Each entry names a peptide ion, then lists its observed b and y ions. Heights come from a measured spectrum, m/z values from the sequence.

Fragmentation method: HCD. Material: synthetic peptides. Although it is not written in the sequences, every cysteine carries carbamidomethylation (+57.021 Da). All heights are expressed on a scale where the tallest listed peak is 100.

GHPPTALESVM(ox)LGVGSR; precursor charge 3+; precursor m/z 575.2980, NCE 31
175.119:6 = y1|195.088:22 = b2|262.151:3 = y2|292.140:3 = b3|294.677:2 = y6²⁺|
319.172:23 = y3|337.685:3 = b7²⁺|368.195:9 = y7²⁺|402.206:4 = b8²⁺|417.729:4 = y8²⁺|
418.241:17 = y4|445.722:8 = b9²⁺|475.262:100 = y5|490.241:2 = b5|495.256:5 = b10²⁺|
561.278:17 = b6|568.774:4 = b11²⁺|588.346:65 = y6|674.362:17 = b7|735.382:54 = y7|
765.403:7 = y15²⁺|803.405:17 = b8|834.450:6 = y8|890.437:22 = b9|921.482:9 = y9|
989.505:11 = b10|1050.525:4 = y10|1136.541:9 = b11

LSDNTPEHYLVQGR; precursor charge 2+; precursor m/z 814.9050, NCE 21
175.119:7 = y1|232.140:11 = y2|360.199:20 = y3|430.193:5 = b4|459.267:18 = y4|
531.241:41 = b5|549.788:21 = y9²⁺|572.352:19 = y5|600.312:13 = y10²⁺|657.333:62 = y11²⁺|
714.847:36 = y12²⁺|735.415:21 = y6|757.336:6 = b7|758.363:28 = y13²⁺|872.474:18 = y7|
894.395:15 = b8|1057.458:11 = b9|1098.569:100 = y9|1170.543:13 = b10|1199.617:5 = y10|
1269.611:16 = b11|1397.670:8 = b12|1454.691:5 = b13

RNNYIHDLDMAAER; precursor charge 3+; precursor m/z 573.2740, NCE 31
175.119:19 = y1|274.632:2 = b4²⁺|375.199:7 = y3|385.194:16 = b3|399.704:35 = b6²⁺|
446.236:16 = y4|457.217:100 = b7²⁺|513.759:12 = b8²⁺|529.240:40 = y9²⁺|548.258:35 = b4|
571.273:53 = b9²⁺|577.276:37 = y5|636.793:7 = b10²⁺|661.342:77 = b5|672.312:7 = b11²⁺|
692.303:40 = y6|707.830:2 = b12²⁺|798.401:5 = b6|805.387:33 = y7|920.414:47 = y8|
1057.473:14 = y9

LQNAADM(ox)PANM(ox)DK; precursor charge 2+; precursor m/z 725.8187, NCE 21
242.150:92 = b2|262.140:8 = y2|356.193:31 = b3|409.175:8 = y3|427.230:38 = b4|
498.267:23 = b5|523.218:15 = y4|605.247:46 = y11²⁺|613.294:23 = b6|669.277:23 = y12²⁺|
691.308:100 = y6|760.329:38 = b7|838.343:31 = y7|928.419:8 = b9|953.370:46 = y8|
1024.407:54 = y9|1095.445:23 = y10|1209.487:85 = y11